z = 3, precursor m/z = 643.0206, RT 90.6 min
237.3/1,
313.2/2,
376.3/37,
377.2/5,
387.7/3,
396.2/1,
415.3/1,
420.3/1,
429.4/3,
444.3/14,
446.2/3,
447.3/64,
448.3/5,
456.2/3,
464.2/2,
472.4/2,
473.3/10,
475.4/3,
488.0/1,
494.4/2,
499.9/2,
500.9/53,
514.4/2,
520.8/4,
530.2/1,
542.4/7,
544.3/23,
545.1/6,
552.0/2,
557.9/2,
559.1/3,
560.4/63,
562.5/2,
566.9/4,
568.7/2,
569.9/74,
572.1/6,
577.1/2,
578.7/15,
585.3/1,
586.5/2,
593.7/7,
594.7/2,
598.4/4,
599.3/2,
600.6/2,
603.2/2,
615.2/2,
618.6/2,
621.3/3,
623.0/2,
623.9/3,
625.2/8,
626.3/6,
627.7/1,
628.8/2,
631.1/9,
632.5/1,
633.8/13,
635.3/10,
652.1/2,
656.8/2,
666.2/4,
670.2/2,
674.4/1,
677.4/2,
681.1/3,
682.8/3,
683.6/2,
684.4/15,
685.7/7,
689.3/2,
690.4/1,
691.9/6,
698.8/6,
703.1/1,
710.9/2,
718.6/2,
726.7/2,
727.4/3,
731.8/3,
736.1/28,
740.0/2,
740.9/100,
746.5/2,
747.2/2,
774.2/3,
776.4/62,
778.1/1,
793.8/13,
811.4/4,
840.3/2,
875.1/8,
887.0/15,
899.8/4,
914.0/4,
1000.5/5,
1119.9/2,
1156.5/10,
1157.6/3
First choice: (tmt)-TDEQALLSS(ph)ILAK(tmt)
Estimated probability: 0.90
Could also be: (tmt)-TDEQALLS(ph)SILAK(tmt) (prob. 0.05)
Precursor mass error: -4.2 ppm; Explained intensity: 57%; Bond coverage: 7 of 12; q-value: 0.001; From protein: Ragulator complex protein LAMTOR1 (LAMTOR1, Q6IAA8); Protein's organism: Homo sapiens; Order not fixed by the main ion series: T1-D2, E3-L6, S9-I10
Interpreted peaks (first sequence): {"376.3": "y1", "377.2": "y1 iso1", "444.3": "b6++", "446.2": "b2", "447.3": "y2", "448.3": "y2 iso1", "464.2": "y6++", "500.9": "b7++", "520.8": "y7++", "542.4": "y3-H2O", "544.3": "b8++", "560.4": "y3", "578.7": "b9-H3PO4++", "635.3": "b10-H3PO4++", "684.4": "b10++", "691.9": "b11-H3PO4++", "740.9": "b11++", "776.4": "b12++", "1000.5": "b7"}

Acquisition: Sample origin: Homo sapiens. Sample conditions: strain: HEK293T; material: cells; extract: phosphopeptide enrichment (Fe-NTA); fraction: 6. Protease used: trypsin. MS/MS on Orbitrap Fusion Lumos, fragmentation by CID. Fragments were measured at unit resolution, so match them within 0.5 m/z.